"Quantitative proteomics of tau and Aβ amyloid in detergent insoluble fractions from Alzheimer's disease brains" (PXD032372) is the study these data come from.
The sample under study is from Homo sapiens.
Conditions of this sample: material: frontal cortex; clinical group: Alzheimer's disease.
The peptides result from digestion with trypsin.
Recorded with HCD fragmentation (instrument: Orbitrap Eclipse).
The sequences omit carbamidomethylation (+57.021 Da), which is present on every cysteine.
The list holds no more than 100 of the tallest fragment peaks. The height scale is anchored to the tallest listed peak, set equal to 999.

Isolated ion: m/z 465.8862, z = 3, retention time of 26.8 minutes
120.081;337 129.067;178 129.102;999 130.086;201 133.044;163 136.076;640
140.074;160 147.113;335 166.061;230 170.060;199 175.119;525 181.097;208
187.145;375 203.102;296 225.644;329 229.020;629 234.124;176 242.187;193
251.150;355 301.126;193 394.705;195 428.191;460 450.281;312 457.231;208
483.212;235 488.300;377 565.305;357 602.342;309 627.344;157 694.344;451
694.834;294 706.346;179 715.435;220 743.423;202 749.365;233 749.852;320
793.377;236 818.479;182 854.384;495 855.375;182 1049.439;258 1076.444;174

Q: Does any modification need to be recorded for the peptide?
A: Modifications to report: none.

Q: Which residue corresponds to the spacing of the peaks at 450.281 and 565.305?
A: The spacing of 115.024 matches aspartate (D), whose residue mass is 115.027.

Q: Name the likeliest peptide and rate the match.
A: LHYQCEDFKR (prob. 0.99)

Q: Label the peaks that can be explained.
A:
- 175.12: y1
- 450.28: y3
- 225.64: y3^2
- 565.31: y4
- 694.34: y5
- 854.38: y6
- 428.19: y9^3
- 251.15: b2
- 483.21: y7-17^2
- 120.08: imm F
- 133.04: imm C(cam)
- 136.08: imm Y